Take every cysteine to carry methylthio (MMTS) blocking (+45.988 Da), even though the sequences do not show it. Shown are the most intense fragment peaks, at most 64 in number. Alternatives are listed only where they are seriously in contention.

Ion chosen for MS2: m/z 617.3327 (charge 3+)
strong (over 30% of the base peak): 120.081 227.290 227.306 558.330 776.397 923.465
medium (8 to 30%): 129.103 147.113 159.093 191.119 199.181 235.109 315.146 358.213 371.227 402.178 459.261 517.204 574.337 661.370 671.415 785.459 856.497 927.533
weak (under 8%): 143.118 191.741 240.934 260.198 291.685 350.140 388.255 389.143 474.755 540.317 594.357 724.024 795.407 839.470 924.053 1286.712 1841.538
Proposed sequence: TPLFVINAAFDSWQIK
Assignment confidence: near certain, 99%
PTMs: none | Formula: C89H132N20O23 | Precursor mass error: -0.6 ppm | Bonds covered: 12 of 15 | Order taken from the database: T1-F4
Matched peaks: y1 +K 147.113 | y2 +I 260.198 | y3 +Q 388.255 | y4 +W 574.337 | y5 +S 661.370 | y6 +D 776.397 | y7 +F 923.465 | b4 459.261 | b5 +V 558.330 | b6 +I 671.415 | b7 +N 785.459 | b8 +A 856.497 | b9 +A 927.533 | y1-18 129.103 | y3-17 371.227 | b5-18 540.317 | b8-17 839.470 | int. WQ 315.146 | int. PLF 358.213 | int. SWQ 402.178 | int. DSWQ 517.204 | imm F 120.081 | imm W 159.093

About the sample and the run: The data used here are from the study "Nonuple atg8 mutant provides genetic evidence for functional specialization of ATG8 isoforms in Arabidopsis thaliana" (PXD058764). The sample is from Arabidopsis thaliana. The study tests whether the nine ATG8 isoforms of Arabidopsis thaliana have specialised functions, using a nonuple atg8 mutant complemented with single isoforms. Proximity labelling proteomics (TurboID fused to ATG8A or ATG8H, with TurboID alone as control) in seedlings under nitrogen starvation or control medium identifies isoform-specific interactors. Recorded for this sample: strain: Col-0; material: seedlings, 7-day-old; extract: streptavidin pull-down of biotinylated proteins, on-bead trypsin digest. The proteins underwent trypsin digestion. Mass spectrometer: Orbitrap Exploris 480. Fragmentation method: HCD.